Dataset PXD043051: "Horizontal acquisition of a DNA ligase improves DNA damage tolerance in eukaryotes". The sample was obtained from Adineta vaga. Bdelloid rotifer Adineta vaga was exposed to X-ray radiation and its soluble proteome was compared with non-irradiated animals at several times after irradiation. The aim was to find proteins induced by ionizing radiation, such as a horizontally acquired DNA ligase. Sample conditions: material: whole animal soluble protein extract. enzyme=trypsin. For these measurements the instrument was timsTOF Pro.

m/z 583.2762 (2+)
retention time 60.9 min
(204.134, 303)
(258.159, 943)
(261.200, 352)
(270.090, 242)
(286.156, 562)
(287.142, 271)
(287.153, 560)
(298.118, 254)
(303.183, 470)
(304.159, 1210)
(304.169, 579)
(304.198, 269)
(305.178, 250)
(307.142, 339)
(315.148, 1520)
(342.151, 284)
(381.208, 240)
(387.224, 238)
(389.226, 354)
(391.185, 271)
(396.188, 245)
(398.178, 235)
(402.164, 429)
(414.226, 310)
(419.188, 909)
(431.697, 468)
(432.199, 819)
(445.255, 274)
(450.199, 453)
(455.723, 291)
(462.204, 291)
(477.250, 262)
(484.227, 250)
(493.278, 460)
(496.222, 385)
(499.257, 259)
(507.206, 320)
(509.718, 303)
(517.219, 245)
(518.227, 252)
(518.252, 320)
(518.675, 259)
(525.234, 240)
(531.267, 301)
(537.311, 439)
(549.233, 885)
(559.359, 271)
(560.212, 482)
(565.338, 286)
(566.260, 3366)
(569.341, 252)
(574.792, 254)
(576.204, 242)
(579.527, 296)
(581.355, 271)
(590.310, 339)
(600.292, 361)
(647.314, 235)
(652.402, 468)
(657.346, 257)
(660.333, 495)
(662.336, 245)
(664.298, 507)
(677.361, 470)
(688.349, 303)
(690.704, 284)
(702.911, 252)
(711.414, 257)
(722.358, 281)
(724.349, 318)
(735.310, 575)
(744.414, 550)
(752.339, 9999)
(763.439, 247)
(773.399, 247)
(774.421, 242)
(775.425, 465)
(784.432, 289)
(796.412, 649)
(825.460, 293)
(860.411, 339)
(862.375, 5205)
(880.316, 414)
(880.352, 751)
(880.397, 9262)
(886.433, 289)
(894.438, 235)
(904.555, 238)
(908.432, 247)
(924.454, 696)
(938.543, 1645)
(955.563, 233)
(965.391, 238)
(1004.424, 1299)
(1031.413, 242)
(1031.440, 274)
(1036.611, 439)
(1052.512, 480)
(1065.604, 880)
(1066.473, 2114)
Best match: VWQWFDER
ID confidence: high
Lower-ranked matches: none close
Mods: none; Chemical formula: C56H72N14O14; Calculated mass: 1164.5352 Da; Precursor mass error: +2.2 ppm; Cleavages seen: 6 of 7; Precursor neutral mass: 1164.538 Da; Order not shown by the fragments: E7-R8
Fragment assignments:
ion	m/z
y2	304.159
y3	419.188
y4	566.260
y5	752.339
y6	880.397
y7	1066.473
b2	286.156
b4	600.292
b6	862.375
y3-NH3	402.164
y4-NH3	549.233
y5-NH3	735.310
y6-H2O 2+	431.697
y7-NH3 2+	525.234
a2	258.159